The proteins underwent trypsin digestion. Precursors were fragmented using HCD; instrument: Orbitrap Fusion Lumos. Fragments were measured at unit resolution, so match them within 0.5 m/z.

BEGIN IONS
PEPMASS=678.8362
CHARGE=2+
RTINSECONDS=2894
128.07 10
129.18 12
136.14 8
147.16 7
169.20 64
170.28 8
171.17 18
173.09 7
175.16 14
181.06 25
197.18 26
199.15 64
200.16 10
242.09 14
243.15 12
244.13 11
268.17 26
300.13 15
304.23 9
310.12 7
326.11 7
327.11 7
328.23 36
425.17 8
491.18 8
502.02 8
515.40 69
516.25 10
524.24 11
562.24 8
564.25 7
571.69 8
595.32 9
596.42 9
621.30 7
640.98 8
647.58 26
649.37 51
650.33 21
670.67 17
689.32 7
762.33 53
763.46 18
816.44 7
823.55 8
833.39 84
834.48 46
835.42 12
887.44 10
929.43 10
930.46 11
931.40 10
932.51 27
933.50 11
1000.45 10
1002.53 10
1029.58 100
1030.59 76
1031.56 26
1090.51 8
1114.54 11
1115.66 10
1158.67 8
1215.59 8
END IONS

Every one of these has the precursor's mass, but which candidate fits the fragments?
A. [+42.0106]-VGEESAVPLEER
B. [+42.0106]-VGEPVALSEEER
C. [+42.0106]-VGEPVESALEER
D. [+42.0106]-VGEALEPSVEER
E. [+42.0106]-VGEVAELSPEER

Result: B, [+42.0106]-VGEPVALSEEER. Matched b and y fragment ions: 8 for A, 16 for B, 12 for C, 9 for D and 9 for E.

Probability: 0.85
Matched peaks:
171.17,a2
175.16,y1
181.06,b2-18
199.15,b2
300.13,a3
304.23,y2
310.12,b3-18
328.23,b3
425.17,b4
515.40,y9^2+
524.24,b5
562.24,y4
595.32,b6
649.37,y5
650.33,y5 M+1
762.33,y6
763.46,y6 M+1
816.44,y7-17
833.39,y7
834.48,y7 M+1
932.51,y8
933.50,y8 M+1
1029.58,y9
1030.59,y9 M+1
1158.67,y10
1215.59,y11